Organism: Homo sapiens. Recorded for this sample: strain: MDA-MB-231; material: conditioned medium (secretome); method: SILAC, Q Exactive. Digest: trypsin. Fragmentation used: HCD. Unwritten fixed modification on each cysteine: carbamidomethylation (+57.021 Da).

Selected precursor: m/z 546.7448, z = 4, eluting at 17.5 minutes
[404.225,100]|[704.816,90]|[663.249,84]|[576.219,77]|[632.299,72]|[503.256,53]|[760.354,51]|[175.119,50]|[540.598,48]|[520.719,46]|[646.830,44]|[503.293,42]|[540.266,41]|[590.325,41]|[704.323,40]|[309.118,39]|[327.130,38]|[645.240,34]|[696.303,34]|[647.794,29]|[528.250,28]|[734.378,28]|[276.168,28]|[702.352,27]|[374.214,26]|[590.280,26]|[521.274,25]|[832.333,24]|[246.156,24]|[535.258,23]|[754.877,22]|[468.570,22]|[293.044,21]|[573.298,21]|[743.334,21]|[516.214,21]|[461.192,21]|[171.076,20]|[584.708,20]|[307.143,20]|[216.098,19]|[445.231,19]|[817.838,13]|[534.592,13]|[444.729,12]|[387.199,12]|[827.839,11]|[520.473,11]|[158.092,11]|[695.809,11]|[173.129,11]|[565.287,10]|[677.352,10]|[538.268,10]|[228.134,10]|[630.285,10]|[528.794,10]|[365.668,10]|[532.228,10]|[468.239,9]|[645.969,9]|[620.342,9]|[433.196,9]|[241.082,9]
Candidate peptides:
1. GRSCDSLNN(+0.98)RCEGSSVQTR [fairly confident, 95%]
Calculated mass: 2182.9444 Da
Error: +2.6 ppm
Share of listed intensity explained: 44%
Bonds covered: 13 of 18
Organism: Homo sapiens
Precursor neutral mass: 2182.950 Da
Interpreted peaks: {"y1": 175.12, "y2": 276.17, "y3": 404.23, "y4": 503.29, "y5": 590.33, "y6": 677.35, "y7": 734.38, "y10^2": 590.28, "y11^2": 647.79, "y12^2": 704.82, "b4": 461.19, "b5": 576.22, "b6": 663.25, "y1-NH3": 158.09, "y3-NH3": 387.20, "y5-NH3": 573.30, "y12-H2O^2": 695.81, "y12-NH3^2": 696.30, "b6-H2O": 645.24, "b15-H2O^2": 832.33, "a4": 433.20, "int. LN": 228.13}